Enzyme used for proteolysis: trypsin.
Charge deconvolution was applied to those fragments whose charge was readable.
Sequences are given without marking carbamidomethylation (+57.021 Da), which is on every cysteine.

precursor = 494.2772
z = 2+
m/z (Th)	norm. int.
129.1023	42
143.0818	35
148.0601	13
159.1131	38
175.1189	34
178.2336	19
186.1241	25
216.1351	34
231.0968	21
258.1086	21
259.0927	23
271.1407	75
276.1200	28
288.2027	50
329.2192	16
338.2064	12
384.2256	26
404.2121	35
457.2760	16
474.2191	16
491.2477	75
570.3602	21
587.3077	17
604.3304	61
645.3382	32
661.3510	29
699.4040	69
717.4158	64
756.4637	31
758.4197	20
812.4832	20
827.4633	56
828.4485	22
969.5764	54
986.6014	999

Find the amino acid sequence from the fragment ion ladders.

The precursor appears at m/z 494.2772 with charge 2+; its neutral mass is 986.540 Da.

Starting from water plus a proton (19.018), the y series reads from the C-terminus:
y1 148.0601: +129.0423 = E
y2 276.1200: +128.0599 = Q
y3 404.2121: +128.0921 = K
y4 491.2477: +87.0356 = S
y5 604.3304: +113.0827 = L/I
y6 717.4158: +113.0854 = L/I
How far from the last y ion to MH+? 270.13 = possibly N + R

Series: b; read from: N-terminus; start: a proton (1.007):
b2 143.0818: +142.0745 = perhaps A + A
b3 271.1407: +128.0589 = Q
b4 384.2256: +113.0849 = L/I

Sequence with mass gaps: [142.0745]QLLSKQE. I and L are not distinguished.

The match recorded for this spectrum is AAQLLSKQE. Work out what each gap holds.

AA weighs 142.074, for the gap of 142.0745.
The whole peptide comes to 986.540 Da, against 986.540 measured.

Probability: 0.99
Interpreted peaks: 143.0818 b2, 148.0601 y1, 258.1086 y2-H2O, 259.0927 y2-NH3, 271.1407 b3, 276.1200 y2, 329.2192 int. LSK, 384.2256 b4, 404.2121 y3, 457.2760 int. LSKQ, 474.2191 y4-NH3, 491.2477 y4, 587.3077 y5-NH3, 604.3304 y5, 699.4040 y6-H2O, 717.4158 y6, 827.4633 y7-H2O, 828.4485 y7-NH3